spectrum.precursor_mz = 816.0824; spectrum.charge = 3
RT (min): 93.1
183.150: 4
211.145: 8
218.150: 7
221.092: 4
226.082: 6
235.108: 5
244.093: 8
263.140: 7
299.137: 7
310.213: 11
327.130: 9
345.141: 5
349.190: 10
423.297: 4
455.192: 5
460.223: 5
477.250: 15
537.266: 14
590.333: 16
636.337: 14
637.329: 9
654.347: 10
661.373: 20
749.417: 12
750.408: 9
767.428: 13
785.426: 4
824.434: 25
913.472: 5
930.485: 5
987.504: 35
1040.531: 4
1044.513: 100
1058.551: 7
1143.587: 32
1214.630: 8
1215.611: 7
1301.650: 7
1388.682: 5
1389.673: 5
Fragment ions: internal-PL-CO at 183.150, internal-PL at 211.145, y2 at 218.150, internal-YG at 221.092, b2-H2O at 226.082, internal-YA at 235.108, b2 at 244.093, internal-PLV at 310.213, b3-H2O at 327.130, b3 at 345.141, y3 at 349.190, internal-PLVI at 423.297, internal-GYYA at 455.192, y4-NH3 at 460.223, y4 at 477.250, b5-H2O at 537.266, y5 at 590.333, b6-H2O at 636.337, b6 at 654.347, y6 at 661.373, b7-H2O at 749.417, b7-NH3 at 750.408, b7 at 767.428, y7 at 824.434, b8-NH3 at 913.472, b8 at 930.485, b9 at 987.504, b10-H2O at 1040.531, y9 at 1044.513, b10 at 1058.551, y10 at 1143.587, y11 at 1214.630, y12 at 1301.650, y13 at 1388.682, y13 isotope at 1389.673
Top candidate: ENTPLVIYGASSAVGYYALQMAK (0.99)
Molecular formula: C111H172N26O34S | Precursor mass error: +0.2 ppm | Intensity explained: 93% | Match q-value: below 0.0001 | Protein match: Enoyl reductase (ER) domain-containing protein (SMACR_06438, A0A8S8ZKD0) | Position in protein: 149-171

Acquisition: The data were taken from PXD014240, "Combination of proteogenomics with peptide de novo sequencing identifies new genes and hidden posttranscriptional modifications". This one is from Sordaria macrospora. Recorded for this sample: strain: R19027 (wild type); genotype: wild type; genome: PRJNA391581; material: mycelium; time: 7 days; medium: BMM liquid medium; method: trypsin digestion, pH 8. Cleavage enzyme: trypsin.